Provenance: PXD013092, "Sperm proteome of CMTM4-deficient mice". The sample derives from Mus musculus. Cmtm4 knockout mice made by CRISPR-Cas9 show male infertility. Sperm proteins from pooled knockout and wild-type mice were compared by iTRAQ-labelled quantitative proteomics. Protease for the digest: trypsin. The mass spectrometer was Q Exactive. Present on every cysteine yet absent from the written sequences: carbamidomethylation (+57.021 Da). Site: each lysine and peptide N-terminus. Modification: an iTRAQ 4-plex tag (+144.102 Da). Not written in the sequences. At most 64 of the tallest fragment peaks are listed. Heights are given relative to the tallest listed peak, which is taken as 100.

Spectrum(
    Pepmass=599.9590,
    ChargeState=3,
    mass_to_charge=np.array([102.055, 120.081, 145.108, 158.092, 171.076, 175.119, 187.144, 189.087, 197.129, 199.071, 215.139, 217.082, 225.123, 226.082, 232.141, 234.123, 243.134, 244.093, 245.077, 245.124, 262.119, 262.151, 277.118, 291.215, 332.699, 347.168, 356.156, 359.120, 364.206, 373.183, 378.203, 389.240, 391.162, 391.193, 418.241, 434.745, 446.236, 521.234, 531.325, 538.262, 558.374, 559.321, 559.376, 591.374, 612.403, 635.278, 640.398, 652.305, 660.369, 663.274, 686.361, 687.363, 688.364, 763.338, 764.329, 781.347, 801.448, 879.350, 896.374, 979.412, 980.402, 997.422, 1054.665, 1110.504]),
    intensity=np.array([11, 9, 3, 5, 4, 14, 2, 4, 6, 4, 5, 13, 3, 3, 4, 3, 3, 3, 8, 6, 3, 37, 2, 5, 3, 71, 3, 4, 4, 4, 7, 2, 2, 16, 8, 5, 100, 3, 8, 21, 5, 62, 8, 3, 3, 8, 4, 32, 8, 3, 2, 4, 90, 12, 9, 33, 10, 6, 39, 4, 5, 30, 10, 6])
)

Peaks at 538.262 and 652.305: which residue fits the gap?
The spacing of 114.043 matches asparagine (N), whose residue mass is 114.043.

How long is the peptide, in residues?
Residues: 14.

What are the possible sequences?
SDVLELTDENFESR - near certain

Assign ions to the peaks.
m/z 102.055: imm E
m/z 120.081: imm F
m/z 145.108: whole tag
m/z 158.092: y1-NH3
m/z 175.119: y1
m/z 187.144: internal LT-CO
m/z 189.087: internal TD-CO
m/z 197.129: internal LT-H2O
m/z 199.071: internal TD-H2O
m/z 215.139: internal LT
m/z 217.082: internal TD
m/z 225.123: internal LE-H2O
m/z 226.082: internal EN-H2O
m/z 232.141: b1
m/z 234.123: internal NF-CO
m/z 243.134: internal LE
m/z 244.093: internal EN
m/z 245.077: internal DE
m/z 245.124: y2-NH3
m/z 262.119: internal NF
m/z 262.151: y2
m/z 277.118: internal FE
m/z 347.168: b2
m/z 359.120: internal DEN
m/z 373.183: y3-H2O
m/z 391.162: internal ENF
m/z 391.193: y3
m/z 418.241: a3
m/z 446.236: b3
m/z 521.234: y4-NH3
m/z 531.325: a4
m/z 538.262: y4
m/z 559.321: b4
m/z 635.278: y5-NH3
m/z 652.305: y5
m/z 660.369: a5
m/z 688.364: b5
m/z 763.338: y6-H2O
m/z 781.347: y6
m/z 801.448: b6
m/z 879.350: y7-NH3
m/z 896.374: y7
m/z 979.412: y8-H2O
m/z 980.402: y8-NH3
m/z 997.422: y8
m/z 1110.504: y9

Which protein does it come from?
Protein disulfide-isomerase A3 (Pdia3, P27773), residues 25 to 38.

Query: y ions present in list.
y1, y2, y3, y4, y5, y6, y7, y8 and y9.